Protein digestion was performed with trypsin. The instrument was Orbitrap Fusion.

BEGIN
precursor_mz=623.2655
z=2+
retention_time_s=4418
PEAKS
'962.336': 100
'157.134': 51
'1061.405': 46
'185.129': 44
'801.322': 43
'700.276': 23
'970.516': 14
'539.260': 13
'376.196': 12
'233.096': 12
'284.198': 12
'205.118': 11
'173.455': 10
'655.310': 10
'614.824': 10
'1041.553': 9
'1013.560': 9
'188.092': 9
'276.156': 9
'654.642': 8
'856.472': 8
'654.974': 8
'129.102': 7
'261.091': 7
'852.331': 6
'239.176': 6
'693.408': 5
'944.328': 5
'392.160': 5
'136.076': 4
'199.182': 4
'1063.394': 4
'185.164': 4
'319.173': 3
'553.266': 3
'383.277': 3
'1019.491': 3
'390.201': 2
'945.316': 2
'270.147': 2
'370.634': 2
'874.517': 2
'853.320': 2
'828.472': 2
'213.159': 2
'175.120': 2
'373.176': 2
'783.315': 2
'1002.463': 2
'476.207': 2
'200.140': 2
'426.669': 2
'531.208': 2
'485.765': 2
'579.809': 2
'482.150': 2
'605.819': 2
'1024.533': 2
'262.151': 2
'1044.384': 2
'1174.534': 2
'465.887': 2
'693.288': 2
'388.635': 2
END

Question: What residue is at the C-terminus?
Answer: It is arginine (R).

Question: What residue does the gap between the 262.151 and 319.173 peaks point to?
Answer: Between the peaks lies a gap of 57.022, matching glycine (G), for which the residue mass is 57.021.

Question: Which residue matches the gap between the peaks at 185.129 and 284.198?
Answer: The gap amounts to 99.069; the matching residue is valine (V) at residue mass 99.068.

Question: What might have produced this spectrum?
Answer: ALVC[+58.0055]TC[+58.0055]YGGSR
Match probability: 99%
Runners-up: n/a

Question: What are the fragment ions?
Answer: y1 +R = 175.120, y2 +S = 262.151, y3 +G = 319.173, y4 +G = 376.196, y5 +Y = 539.260, y6 +C[+58.0055] = 700.276, y7 +T = 801.322, y8 +C[+58.0055] = 962.336, y9 +V = 1061.405, y9^2+ = 531.208, b2 +AL = 185.129, b3 +V = 284.198, y7-H2O = 783.315, y7-H2O^2+ = 392.160, y8-H2O = 944.328, y8-NH3 = 945.316, y9-NH3 = 1044.384, b7-H2O = 852.331, a2 = 157.134, int LV-CO = 185.164, int LV = 213.159, int VC[+58.0055]-CO = 233.096, int VC[+58.0055] = 261.091, Y immonium = 136.076

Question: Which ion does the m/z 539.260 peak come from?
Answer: m/z: 539.260 | Ion: y5 | Description: the last 5 residues (YGGSR), charge 1+